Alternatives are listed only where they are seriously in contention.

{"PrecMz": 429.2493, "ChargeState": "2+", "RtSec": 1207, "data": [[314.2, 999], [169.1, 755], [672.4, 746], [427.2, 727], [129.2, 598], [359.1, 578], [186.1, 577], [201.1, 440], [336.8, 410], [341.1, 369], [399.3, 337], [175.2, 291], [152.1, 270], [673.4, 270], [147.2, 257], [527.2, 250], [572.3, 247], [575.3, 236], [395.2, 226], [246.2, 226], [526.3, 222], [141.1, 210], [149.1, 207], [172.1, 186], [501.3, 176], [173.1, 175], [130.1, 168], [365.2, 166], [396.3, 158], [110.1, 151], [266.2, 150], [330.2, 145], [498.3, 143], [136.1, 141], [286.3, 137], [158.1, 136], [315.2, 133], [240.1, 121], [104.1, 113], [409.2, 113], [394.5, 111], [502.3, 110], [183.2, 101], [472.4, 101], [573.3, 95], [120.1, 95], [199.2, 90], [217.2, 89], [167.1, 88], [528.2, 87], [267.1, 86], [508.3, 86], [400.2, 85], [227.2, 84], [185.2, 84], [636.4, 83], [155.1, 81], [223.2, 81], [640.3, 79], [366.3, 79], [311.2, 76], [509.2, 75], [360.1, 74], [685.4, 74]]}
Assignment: GQPCILVK
Certainty: 0.99
Next best: nothing close
Mods: none | Monoisotopic mass: 856.4841 Da | Mass error: -0.0 ppm | Intensity explained: 36% | Bonds covered: 6 of 7 | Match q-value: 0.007 | Organism: Mus musculus | Measured neutral mass: 856.484 Da
Peak labels: y1-H2O = 129.2, y1 = 147.2, a2 = 158.1, b2-NH3 = 169.1, b2 = 186.1, y2 = 246.2, b3-NH3 = 266.2, y6(2+) = 336.8, y3 = 359.1, y3 isotope = 360.1, y4 = 472.4, y5 = 575.3, y6 = 672.4, y6 isotope = 673.4

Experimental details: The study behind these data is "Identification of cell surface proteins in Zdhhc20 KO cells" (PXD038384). The sample derives from Mus musculus. The sample: material: pancreatic cancer cells; genotype: wild type (parental); extract: cell surface biotinylation enrichment. Cleavage enzyme: trypsin. Recorded with HCD fragmentation (instrument: Orbitrap Fusion Lumos). Expect fragment mass errors of up to 0.5 m/z.